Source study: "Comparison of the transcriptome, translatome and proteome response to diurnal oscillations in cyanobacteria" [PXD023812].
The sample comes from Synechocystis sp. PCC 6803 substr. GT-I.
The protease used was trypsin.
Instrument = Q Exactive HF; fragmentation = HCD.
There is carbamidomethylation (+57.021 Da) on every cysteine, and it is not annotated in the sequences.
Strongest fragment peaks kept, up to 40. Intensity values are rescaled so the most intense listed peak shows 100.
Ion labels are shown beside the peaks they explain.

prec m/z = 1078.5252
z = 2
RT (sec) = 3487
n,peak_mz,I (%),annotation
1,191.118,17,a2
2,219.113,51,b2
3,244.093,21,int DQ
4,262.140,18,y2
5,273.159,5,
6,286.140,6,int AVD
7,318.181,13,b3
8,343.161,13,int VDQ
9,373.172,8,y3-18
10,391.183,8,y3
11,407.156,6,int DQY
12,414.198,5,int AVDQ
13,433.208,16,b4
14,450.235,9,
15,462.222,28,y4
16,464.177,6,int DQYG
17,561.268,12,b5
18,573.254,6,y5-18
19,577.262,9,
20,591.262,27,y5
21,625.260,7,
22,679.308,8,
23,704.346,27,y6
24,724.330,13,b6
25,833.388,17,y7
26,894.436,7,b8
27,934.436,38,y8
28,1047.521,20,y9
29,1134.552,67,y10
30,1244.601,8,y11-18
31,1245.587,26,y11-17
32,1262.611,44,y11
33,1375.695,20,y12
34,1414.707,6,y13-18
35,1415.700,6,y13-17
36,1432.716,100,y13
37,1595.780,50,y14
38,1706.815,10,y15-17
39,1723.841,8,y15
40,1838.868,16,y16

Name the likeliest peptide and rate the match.
FAVDQYGLQSLTELEAEDK (firm, 99%)